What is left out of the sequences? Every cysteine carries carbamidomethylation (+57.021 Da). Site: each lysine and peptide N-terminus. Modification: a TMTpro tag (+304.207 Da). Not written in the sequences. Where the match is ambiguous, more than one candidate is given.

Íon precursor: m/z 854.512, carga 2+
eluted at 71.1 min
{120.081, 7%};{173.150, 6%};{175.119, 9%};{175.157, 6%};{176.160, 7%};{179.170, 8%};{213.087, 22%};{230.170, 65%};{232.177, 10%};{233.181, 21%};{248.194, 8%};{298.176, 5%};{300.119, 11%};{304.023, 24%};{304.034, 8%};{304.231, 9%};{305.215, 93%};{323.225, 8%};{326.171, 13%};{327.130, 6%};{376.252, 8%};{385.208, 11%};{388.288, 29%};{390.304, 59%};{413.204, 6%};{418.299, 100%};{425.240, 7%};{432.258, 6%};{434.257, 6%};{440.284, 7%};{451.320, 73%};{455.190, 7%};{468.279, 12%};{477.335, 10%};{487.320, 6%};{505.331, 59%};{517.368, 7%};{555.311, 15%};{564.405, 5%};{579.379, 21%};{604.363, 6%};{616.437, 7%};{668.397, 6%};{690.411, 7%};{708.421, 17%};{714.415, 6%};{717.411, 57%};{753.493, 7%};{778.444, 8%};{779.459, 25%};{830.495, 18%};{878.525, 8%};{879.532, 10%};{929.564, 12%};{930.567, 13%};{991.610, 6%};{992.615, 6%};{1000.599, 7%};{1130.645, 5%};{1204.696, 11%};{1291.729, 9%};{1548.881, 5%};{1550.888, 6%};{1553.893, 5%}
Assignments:
m/z 451.320: y1
m/z 579.379: y2
m/z 708.421: y3
m/z 779.459: y4
m/z 878.525: y5
m/z 991.610: y6
m/z 418.299: b1
m/z 505.331: b2
m/z 717.411: b4
m/z 830.495: b5
m/z 929.564: b6
m/z 1000.599: b7
m/z 690.411: y3-H2O
m/z 487.320: b2-H2O
m/z 390.304: a1
m/z 477.335: a2
m/z 213.087: PD internal
m/z 300.119: SPD internal
m/z 326.171: PDI internal
m/z 413.204: SPDI internal
m/z 425.240: PDIV internal
m/z 305.215: cleaved tag
m/z 930.567: b6 iso1
m/z 992.615: y6 iso1
Peptide call: LSPDIVAEQK - 0.99
Modifications: only the fixed ones
Chemical formula: C64[13C]14H132N14[15N]4O23
Calculated monoisotopic mass: 1707.0064 Da
Explained intensity: 62%
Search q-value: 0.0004
Organism: Rattus norvegicus
Neutral mass: 1707.009 Da
Order not shown by the fragments: P3-D4

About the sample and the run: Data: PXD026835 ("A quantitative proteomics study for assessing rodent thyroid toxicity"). The biological source of the sample is Rattus norvegicus. Conditions of this sample: strain: Wistar (RjHan:WI), male; material: liver; fraction: 1. Digest: trypsin. Fragmentation by HCD; spectra measured on Q Exactive HF.